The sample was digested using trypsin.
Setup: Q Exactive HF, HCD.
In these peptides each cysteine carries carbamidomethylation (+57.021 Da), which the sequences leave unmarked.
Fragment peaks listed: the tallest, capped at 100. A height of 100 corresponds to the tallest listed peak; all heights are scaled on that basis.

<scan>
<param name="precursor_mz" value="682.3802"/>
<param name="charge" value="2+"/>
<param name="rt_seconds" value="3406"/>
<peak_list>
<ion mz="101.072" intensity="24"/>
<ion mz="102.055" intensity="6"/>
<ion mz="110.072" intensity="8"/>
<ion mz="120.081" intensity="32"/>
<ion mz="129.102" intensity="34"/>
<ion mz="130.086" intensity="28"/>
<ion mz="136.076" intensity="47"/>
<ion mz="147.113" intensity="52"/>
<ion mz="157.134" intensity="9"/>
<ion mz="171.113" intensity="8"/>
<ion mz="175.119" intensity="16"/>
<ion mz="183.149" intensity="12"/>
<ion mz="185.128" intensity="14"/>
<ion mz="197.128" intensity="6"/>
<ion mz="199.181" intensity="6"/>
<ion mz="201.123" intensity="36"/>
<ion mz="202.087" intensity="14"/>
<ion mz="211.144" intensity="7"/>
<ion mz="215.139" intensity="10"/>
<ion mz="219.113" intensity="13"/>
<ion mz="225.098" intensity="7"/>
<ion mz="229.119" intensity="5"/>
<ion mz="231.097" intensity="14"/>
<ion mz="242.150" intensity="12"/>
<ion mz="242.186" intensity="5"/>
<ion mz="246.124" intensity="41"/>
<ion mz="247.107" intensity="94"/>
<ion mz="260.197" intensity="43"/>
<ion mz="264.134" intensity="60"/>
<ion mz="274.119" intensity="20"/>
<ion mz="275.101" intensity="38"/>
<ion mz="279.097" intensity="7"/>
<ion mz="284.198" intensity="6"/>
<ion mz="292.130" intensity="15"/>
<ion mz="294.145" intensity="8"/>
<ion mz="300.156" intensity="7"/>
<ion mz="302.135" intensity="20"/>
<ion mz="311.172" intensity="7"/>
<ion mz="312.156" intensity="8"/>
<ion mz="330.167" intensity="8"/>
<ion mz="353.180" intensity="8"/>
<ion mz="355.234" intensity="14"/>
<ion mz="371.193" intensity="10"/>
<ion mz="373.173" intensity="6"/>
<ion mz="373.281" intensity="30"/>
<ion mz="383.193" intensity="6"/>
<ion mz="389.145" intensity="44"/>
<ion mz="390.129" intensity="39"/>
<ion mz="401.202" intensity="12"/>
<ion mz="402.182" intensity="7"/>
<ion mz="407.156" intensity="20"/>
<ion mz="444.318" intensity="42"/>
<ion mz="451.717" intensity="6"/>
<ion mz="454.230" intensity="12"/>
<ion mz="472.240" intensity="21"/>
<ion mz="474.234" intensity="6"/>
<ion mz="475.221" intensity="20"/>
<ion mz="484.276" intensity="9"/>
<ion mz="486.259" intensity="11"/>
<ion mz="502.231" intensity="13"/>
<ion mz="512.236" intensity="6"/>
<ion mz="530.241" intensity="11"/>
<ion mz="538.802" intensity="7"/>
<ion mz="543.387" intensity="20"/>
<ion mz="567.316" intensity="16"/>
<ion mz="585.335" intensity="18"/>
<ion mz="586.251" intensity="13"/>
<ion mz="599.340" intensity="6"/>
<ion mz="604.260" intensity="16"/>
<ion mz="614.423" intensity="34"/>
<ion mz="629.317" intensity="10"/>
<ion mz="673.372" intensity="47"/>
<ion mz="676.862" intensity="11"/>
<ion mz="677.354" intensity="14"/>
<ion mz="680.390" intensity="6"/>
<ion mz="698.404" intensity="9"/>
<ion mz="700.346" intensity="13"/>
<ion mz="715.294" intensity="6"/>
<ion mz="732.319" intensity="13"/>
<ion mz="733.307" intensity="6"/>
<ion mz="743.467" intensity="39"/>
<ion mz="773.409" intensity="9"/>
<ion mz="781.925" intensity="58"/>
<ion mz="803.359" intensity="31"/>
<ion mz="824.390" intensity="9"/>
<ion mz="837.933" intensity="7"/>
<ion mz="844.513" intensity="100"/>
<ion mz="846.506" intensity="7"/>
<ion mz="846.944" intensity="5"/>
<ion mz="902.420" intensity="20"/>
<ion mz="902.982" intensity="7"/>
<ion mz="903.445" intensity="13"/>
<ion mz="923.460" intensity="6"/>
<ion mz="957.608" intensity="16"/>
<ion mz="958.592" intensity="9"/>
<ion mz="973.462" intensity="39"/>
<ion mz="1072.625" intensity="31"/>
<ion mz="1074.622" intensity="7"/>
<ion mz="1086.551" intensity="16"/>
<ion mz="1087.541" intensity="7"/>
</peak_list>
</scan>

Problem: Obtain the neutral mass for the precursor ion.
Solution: M = (m/z − 1.00728) × 2 = 1362.746 Da.

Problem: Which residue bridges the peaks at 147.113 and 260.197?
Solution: With a residue mass of 113.084, leucine or isoleucine (L/I) matches the gap of 113.084.

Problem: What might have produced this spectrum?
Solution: QYDITEAVALLK, 0.99

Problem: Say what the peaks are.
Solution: 101.07 [a1], 102.06 [Imm-E], 129.10 [y1-H2O], 130.09 [y1-NH3], 136.08 [Imm-Y], 147.11 [y1], 157.13 [int AL-CO], 171.11 [int AV], 185.13 [int AL], 197.13 [int IT-H2O], 201.12 [int DI-CO], 215.14 [int IT], 229.12 [int DI], 231.10 [int TE], 242.15 [int AVA], 242.19 [y2-H2O], 260.20 [y2], 264.13 [a2], 274.12 [b2-H2O], 275.10 [b2-NH3], 279.10 [int YD], 284.20 [int VAL], 292.13 [b2], 300.16 [int EAV], 302.14 [int TEA], 312.16 [int DIT-H2O], 330.17 [int DIT], 355.23 [int AVAL], 371.19 [int EAVA], 373.28 [y3], 389.15 [b3-H2O], 390.13 [b3-NH3], 401.20 [int TEAV], 407.16 [b3], 444.32 [y4], 502.23 [b4-H2O], 543.39 [y5], 604.26 [b5-NH3], 614.42 [y6], 673.37 [parent-H2O++], 732.32 [b6-H2O], 733.31 [b6-NH3], 743.47 [y7], 803.36 [b7-H2O], 844.51 [y8], 902.42 [b8-H2O], 973.46 [b9-H2O], 1072.63 [y10], 1086.55 [b10-H2O], 1087.54 [b10-NH3]

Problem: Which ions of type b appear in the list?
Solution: b2 and b3.

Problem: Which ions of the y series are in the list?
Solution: y1, y2, y3, y4, y5, y6, y7, y8 and y10.

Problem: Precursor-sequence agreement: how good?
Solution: Referenced to the computed m/z of 682.3770, the error is +4.7 ppm.